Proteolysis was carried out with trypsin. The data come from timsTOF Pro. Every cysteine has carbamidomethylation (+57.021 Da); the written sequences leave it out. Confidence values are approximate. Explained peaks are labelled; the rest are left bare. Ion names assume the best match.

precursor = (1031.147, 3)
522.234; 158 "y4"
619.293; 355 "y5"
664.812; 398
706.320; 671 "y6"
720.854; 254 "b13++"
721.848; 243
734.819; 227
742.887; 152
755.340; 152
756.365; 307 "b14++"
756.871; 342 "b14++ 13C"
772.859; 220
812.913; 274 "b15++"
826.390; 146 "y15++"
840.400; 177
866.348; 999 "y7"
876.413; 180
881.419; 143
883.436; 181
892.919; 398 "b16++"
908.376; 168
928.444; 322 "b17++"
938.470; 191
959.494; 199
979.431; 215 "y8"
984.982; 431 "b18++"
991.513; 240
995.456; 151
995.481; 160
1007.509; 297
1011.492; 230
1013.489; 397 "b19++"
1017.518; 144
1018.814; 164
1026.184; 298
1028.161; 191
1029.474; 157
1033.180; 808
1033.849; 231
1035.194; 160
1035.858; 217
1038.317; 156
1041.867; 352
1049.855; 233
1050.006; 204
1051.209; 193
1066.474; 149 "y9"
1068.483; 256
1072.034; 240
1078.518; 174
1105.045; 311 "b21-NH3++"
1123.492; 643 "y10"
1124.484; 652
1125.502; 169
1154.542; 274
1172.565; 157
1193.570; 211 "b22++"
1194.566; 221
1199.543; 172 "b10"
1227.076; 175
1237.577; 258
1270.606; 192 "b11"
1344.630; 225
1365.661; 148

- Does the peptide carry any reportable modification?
  Negative.

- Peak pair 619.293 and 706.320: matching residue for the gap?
  Difference 87.027, in line with serine (S) (residue mass 87.032).

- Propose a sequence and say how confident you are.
  NDLNHSNQYIAGLALCALGSICSPEMSR
Confidence: 0.99